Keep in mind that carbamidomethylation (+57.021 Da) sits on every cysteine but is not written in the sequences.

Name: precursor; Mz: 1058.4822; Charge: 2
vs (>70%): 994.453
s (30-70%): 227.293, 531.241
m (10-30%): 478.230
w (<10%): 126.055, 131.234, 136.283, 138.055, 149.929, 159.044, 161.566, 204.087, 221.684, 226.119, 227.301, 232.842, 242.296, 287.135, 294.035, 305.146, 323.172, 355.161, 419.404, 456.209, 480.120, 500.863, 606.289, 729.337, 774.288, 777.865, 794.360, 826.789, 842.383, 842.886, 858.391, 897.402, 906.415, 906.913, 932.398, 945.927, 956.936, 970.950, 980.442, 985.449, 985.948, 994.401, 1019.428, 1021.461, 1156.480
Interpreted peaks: 305.146 -> y3+; 531.241 -> y5+; 932.398 -> y9+; 1019.428 -> y10+; 1156.480 -> y11+; 897.402 -> y18++; 945.927 -> y19++; 994.453 -> y20++; 226.119 -> b3+; 323.172 -> b4+; 606.289 -> b7+; 729.337 -> b16++; 906.415 -> b19++; 287.135 -> y3-H2O+; 985.449 -> y20-H2O++; 985.948 -> y20-NH3++; 1021.461 -> y21-NH3++; 355.161 -> internal EQP; 456.209 -> internal PEQT; 478.230 -> internal PPPGE; 906.913 -> b19++ 13C
Putative peptide: GAPPPGEPGLSHSGSEQPEQTG (prob. 0.90)
Elemental formula: C88H134N26O35 | Calculated mass: 2114.9505 Da | Explained intensity: 67% | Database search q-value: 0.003 | Taxon: Homo sapiens | Neutral mass: 2114.950 Da | Order not fixed by the main ion series: G1-A2, P5-E7, P8-S11, G14-E16, P18-E19, Q20-G22

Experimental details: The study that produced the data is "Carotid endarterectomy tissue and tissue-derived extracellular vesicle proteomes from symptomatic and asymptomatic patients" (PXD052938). organism=Homo sapiens. The enzyme used for digestion was trypsin. Instrument: Orbitrap Exploris 480; fragmentation: HCD.